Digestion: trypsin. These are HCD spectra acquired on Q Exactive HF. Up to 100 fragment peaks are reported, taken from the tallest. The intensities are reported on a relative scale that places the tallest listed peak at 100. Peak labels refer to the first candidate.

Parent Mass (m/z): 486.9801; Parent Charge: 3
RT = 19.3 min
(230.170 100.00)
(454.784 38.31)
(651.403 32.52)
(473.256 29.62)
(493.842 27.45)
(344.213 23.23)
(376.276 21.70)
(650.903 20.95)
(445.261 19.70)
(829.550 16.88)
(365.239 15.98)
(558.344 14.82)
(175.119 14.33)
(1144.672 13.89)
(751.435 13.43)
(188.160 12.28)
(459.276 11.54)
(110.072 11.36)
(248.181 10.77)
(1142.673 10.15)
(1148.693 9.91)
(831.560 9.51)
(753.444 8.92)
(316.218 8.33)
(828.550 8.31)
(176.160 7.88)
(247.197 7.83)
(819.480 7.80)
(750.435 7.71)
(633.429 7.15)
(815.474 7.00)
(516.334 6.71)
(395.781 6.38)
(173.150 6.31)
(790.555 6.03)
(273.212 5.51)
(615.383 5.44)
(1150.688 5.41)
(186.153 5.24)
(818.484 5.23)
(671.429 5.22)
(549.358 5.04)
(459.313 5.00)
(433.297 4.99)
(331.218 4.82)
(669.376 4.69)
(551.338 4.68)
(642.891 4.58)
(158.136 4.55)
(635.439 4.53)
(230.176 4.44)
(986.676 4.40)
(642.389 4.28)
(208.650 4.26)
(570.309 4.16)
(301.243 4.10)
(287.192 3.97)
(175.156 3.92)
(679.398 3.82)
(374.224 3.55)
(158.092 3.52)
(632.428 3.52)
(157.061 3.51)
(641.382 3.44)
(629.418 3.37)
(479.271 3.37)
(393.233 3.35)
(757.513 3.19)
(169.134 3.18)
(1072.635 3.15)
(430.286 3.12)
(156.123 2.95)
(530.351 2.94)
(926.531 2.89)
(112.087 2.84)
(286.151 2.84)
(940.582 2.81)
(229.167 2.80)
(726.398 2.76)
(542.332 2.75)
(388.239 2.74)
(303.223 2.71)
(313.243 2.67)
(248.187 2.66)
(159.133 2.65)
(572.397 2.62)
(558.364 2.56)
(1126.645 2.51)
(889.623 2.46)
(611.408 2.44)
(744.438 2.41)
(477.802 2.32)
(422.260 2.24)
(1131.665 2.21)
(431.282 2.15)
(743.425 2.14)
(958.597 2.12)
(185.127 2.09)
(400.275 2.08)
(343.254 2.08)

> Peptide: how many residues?
A total of 7 residues.

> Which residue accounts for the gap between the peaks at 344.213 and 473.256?
Taking the difference yields 129.043, in agreement with glutamate (E), residue mass 129.043.

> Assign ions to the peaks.
230.17 (cleaved tag), 316.22 (a1+), 344.21 (b1+), 376.28 (y1+), 395.78 (y3++), 445.26 (a2+), 473.26 (b2+), 493.84 (y5++), 542.33 (b6++), 549.36 (y6-H2O++), 558.36 (y6++), 570.31 (b3+), 611.41 (internal-PVGK(+229.16)), 641.38 (a4+), 669.38 (b4+), 726.40 (b5+), 790.56 (y3+), 889.62 (y4+), 986.68 (y5+)

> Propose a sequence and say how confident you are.
(+229.16)-NEPVGK(+229.16)K(+229.16) (confidence 99%)

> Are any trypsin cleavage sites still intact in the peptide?
1 left uncut: after K6.

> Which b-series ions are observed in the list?
b1, b2, b3, b4, b5 and b6.

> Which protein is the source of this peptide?
Scaffold attachment factor B1 (SAFB, Q15424), residues 484 to 490.